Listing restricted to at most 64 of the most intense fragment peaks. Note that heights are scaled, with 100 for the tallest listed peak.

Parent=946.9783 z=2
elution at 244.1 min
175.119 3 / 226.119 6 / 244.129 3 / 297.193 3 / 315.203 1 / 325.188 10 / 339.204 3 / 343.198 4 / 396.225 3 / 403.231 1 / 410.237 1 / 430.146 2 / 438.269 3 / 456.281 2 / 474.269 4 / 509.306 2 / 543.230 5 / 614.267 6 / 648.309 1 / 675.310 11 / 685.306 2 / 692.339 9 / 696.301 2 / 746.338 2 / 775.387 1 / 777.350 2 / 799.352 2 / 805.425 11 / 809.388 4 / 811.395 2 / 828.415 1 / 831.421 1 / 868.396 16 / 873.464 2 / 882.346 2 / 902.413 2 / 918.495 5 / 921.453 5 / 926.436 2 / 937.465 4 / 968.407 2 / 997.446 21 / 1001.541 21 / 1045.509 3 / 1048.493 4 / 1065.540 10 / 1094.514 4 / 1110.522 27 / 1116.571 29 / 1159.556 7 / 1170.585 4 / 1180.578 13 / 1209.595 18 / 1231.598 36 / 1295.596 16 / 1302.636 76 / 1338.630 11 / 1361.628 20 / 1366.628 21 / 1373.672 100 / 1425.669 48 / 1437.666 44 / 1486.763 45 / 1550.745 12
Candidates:
1. AATVIAADDM[Oxidation]LLW[Dioxidation]ALDR (90%)
Elemental formula: C82H133N21O28S | Bonds covered: 13 of 16 | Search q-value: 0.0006 | Organism: Toxoplasma gondii | Order not shown by the fragments: A1-T3, L15-D16
Fragment assignments:
175.119  y1
226.119  b3-H2O
244.129  b3
315.203  a4
325.188  b4-H2O
343.198  b4
403.231  y3
438.269  b5-H2O
456.281  b5
474.269  y4
509.306  b6-H2O
648.309  y10++
675.310  y5-NH3
692.339  y5
805.425  y6
828.415  b9
918.495  y7
1001.541  y8-CH4SO
1048.493  y8-NH3
1065.540  y8
1116.571  y9-CH4SO
1180.578  y9
1231.598  y10-CH4SO
1295.596  y10
1302.636  y11-CH4SO
1366.628  y11
1373.672  y12-CH4SO
1437.666  y12
1486.763  y13-CH4SO
1550.745  y13

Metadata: Species in the dataset: Homo sapiens and Toxoplasma gondii RH. Sample details: strain: RH AP2XII-1 mAID / AP2XI-2 mAID; material: infected human foreskin fibroblast cells; genotype: AP2XII-1 and AP2XI-2 conditional double knockdown (auxin-inducible degron); treatment: indole-3-acetic acid (AP2 depletion); time: 48 h; medium: DMEM with 10% fetal bovine serum. The proteins were cleaved with trypsin. Run on Q Exactive HF.